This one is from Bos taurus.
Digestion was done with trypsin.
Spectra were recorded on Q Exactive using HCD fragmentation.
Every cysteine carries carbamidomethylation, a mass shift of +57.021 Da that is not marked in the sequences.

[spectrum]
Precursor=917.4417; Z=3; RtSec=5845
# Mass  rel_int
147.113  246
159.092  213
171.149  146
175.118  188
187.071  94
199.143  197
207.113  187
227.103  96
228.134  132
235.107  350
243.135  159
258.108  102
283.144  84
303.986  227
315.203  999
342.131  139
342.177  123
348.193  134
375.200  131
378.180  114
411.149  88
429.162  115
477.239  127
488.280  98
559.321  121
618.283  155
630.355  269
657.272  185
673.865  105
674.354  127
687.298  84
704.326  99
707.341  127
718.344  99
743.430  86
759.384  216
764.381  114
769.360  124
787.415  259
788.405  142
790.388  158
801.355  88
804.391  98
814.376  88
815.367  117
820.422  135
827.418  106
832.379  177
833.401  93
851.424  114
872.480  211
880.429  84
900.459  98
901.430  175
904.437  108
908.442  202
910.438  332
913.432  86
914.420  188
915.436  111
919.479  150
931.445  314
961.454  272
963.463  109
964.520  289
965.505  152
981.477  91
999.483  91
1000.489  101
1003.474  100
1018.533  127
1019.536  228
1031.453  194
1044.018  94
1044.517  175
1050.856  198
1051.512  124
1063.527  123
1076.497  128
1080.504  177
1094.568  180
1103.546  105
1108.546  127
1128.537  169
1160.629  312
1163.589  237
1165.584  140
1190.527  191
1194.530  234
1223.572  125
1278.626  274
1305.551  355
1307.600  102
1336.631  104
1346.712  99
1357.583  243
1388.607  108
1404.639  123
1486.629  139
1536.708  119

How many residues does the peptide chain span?
25 amino acid residues.

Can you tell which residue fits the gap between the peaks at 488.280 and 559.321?
The peaks are 71.041 apart, matching alanine (A) with residue mass 71.037.

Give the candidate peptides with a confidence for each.
- SPLSDTLHLPVWVDNDGNCAALAER | 0.99

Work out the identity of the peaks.
y12 = 1305.551 | b11 = 1160.629 | b9 = 964.520 | y9 = 961.454 | y6 = 630.355 | Imm-W = 159.092 | y11 = 1190.527 | y1 = 175.118 | y7 = 790.388 | y3 = 375.200 | y10 = 1076.497 | y13 = 1404.639 | y5 = 559.321 | b8 = 851.424 | b17-NH3++ = 915.436 | y8 = 904.437 | b12++ = 673.865 | b12 = 1346.712 | y4 = 488.280 | b8-H2O = 833.401